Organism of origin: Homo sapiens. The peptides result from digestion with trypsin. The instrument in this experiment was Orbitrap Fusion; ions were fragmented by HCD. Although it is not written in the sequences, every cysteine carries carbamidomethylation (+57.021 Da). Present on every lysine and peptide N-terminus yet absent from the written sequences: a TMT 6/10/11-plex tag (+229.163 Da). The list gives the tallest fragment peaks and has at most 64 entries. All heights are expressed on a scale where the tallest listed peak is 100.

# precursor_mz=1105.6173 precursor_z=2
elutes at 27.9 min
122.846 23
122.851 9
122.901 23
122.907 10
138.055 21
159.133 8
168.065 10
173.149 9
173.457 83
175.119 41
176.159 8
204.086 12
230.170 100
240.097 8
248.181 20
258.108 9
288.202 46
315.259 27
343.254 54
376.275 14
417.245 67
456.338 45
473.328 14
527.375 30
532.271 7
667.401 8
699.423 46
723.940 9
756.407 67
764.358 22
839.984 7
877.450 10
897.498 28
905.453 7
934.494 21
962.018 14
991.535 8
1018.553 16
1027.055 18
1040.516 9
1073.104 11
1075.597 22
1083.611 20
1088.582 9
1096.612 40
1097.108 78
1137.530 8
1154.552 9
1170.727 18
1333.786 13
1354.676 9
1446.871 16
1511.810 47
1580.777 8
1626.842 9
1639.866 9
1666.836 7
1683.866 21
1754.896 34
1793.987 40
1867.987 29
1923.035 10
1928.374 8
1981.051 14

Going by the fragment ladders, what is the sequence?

Neutral mass 2209.220 Da (precursor m/z 1105.6173, 2+).

Starting from water plus a proton (19.018), the y series reads from the C-terminus:
y1 175.119: +156.101 = R
y2 288.202: +113.083 = L/I
y3 417.245: +129.043 = E
y4 532.271: +115.026 = D
y6 764.358: +232.087 = a gap that could be M + T
y7 877.450: +113.092 = L/I
y8 1040.516: +163.066 = Y
y9 1154.552: +114.036 = N
y10 1511.810: +357.258 = K(+229.16)
y11 1626.842: +115.032 = D
y12 1683.866: +57.024 = G
y13 1754.896: +71.030 = A
y14 1867.987: +113.091 = L/I
MH+ exceeds the last y ion by 342.24, corresponding to L/I with the terminal +229.16

Stepping through the b ions from the N-terminus, beginning from a proton (1.007):
b1 343.254: +342.247 = L/I with the terminal +229.16
b2 456.338: +113.084 = L/I
b3 527.375: +71.037 = A
b5 699.423: +172.048 = a gap that could be D + G
b7 1170.727: +471.304 = a gap that could be K(+229.16) + N
b8 1333.786: +163.059 = Y
b9 1446.871: +113.085 = L/I
b? 1793.987: +347.116 = an open gap
b? 1923.035: +129.048 = E
The whole peptide (MH+ - H2O) lies 269.18 above the last b ion, matching a gap that could be L/I + R

Partial sequence: LLAGDKNYL[232.087 Da]DELR. Leu and Ile weigh the same, so both are written L.

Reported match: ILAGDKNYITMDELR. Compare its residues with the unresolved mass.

TM accounts for the 232.087 gap (calc. 232.088).
The peptide's calculated mass is 2209.218 Da.

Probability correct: 0.99
Peaks accounted for:
175.119,y_1
230.170,whole tag
288.202,y_2
315.259,a_1
343.254,b_1
417.245,y_3
456.338,b_2
527.375,b_3
532.271,y_4
667.401,b_8^2
699.423,b_5
723.940,b_9^2
756.407,y_10^2
764.358,y_6
839.984,b_11^2
877.450,y_7
897.498,b_12^2
934.494,y_14^2
962.018,b_13^2
1018.553,b_14^2
1040.516,y_8
1096.612,precursor-H2O^2
1097.108,precursor-NH3^2
1137.530,y_9-NH3
1154.552,y_9
1170.727,b_7
1333.786,b_8
1446.871,b_9
1511.810,y_10
1626.842,y_11
1666.836,y_12-NH3
1683.866,y_12
1754.896,y_13
1793.987,b_12
1867.987,y_14
1923.035,b_13